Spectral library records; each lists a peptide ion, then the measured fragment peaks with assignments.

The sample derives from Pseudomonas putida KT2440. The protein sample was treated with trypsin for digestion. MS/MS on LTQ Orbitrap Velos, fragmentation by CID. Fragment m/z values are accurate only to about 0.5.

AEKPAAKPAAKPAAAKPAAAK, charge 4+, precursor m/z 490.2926
169.1	4	?
200.1	4	?
240.1	8	?
311.2	4	?
368.4	12	?
402.2	3	?
421.9	56	y14 3+
432.3	6	?
433.5	3	?
436.2	6	?
439.4	5	?
440.6	18	?
442.5	5	?
448.4	16	y10 2+
452.5	3	?
453.9	5	?
454.8	4	?
457.3	16	y5
458.4	6	y5 isotope
463.0	3	?
496.4	7	?
512.5	5	?
523.4	4	?
538.5	6	?
544.3	100	y18 3+
547.9	7	y12 2+
550.2	3	b6-H2O
559.1	6	?
567.6	4	?
568.3	12	b6
569.4	7	?
576.8	5	?
581.0	9	b12 2+
583.5	9	y13 2+
585.5	3	y6
586.9	29	y19 3+
587.9	5	?
595.1	8	?
605.1	6	?
611.0	7	?
612.2	4	?
618.9	4	?
620.1	5	?
623.1	4	?
627.5	4	?
632.1	58	y14 2+
632.9	12	?
638.5	5	?
639.5	4	?
647.6	13	?
654.5	14	?
655.3	4	?
656.3	6	y7
663.0	6	?
678.4	3	?
687.5	4	?
696.4	12	b7
697.4	5	b7 isotope
731.6	4	y16 2+
735.5	5	?
742.6	5	?
806.5	4	?
895.5	10	y10
896.5	6	y10 isotope
Reliability: firm

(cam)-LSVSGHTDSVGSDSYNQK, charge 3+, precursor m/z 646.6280
240.1	8	b2-H2O
258.2	11	?
317.2	7	?
339.3	7	?
389.2	8	y3
412.5	10	?
450.0	13	?
462.4	7	?
471.6	13	b9 2+
497.9	7	?
511.8	8	b10-H2O 2+
521.3	9	?
524.8	7	?
539.9	8	?
542.6	8	y10 2+
548.3	8	?
549.3	8	?
550.6	22	?
552.0	8	y4
557.9	8	?
562.0	9	?
565.2	9	?
566.4	9	?
580.8	7	?
583.5	12	?
584.3	8	?
587.3	10	?
592.5	12	b12 2+
594.8	9	?
596.6	7	?
600.0	7	y11 2+
601.3	13	?
602.4	20	?
606.9	16	?
610.1	20	?
610.8	21	?
611.7	26	?
616.0	12	?
616.7	8	?
620.3	22	b6-H2O
621.4	8	b6-H2O isotope
622.7	8	?
665.9	7	?
666.7	11	?
754.2	12	y6
755.4	9	?
791.4	23	y15 2+
792.4	9	?
823.5	10	?
832.0	20	?
833.1	8	?
841.1	100	y16 2+ or y7
842.0	37	?
860.6	7	?
881.4	14	?
884.6	26	y17 2+
885.4	11	?
889.6	11	?
898.2	55	y8
899.3	21	y8 isotope
900.1	9	?
941.3	12	b9
1040.3	10	b10
1254.4	8	?
Reliability: good